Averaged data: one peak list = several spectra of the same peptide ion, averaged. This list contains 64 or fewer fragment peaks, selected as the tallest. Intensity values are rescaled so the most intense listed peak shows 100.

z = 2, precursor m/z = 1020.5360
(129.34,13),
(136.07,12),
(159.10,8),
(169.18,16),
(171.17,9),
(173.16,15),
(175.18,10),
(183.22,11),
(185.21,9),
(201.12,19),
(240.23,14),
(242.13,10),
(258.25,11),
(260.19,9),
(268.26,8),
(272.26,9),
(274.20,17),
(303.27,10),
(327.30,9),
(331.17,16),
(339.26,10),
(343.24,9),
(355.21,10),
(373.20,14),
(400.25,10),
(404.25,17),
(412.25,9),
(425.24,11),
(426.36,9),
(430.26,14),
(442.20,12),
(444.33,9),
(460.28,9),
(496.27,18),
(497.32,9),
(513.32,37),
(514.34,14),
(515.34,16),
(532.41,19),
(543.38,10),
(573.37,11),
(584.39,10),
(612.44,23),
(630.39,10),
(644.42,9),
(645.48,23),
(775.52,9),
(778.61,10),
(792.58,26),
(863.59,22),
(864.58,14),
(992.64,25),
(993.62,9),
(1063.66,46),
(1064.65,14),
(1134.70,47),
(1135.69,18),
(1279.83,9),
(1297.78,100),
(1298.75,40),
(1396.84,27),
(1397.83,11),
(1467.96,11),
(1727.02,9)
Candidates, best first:
1. ISIGSDAVYAAEAFLQTGVK [99%]
PTMs: none
Molecular formula: C92H146N22O30
Calculated mass: 2039.0575 Da
Matched intensity: 59%
Annotated peaks: [(1297.78, "y12"), (1134.70, "y11"), (1063.66, "y10"), (1298.75, "y12 isotope"), (1396.84, "y13"), (792.58, "y7"), (992.64, "y9"), (645.48, "y6"), (863.59, "y8"), (532.41, "y5"), (201.12, "b2"), (1135.69, "y11 isotope"), (404.25, "y4"), (515.34, "y5-17"), (173.16, "a2"), (430.26, "a5"), (864.58, "y8 isotope"), (1064.65, "y10 isotope"), (136.07, "Y immonium"), (1467.96, "y14"), (573.37, "b6"), (183.22, "b2-18"), (1397.83, "y13 isotope"), (303.27, "y3"), (993.62, "y9 isotope"), (1727.02, "y17"), (343.24, "a4"), (644.42, "b7"), (775.52, "y7-17")]

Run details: Derived from Zea mays. Fragmentation by HCD. Fragment masses are of low resolution, good to about 0.5 m/z.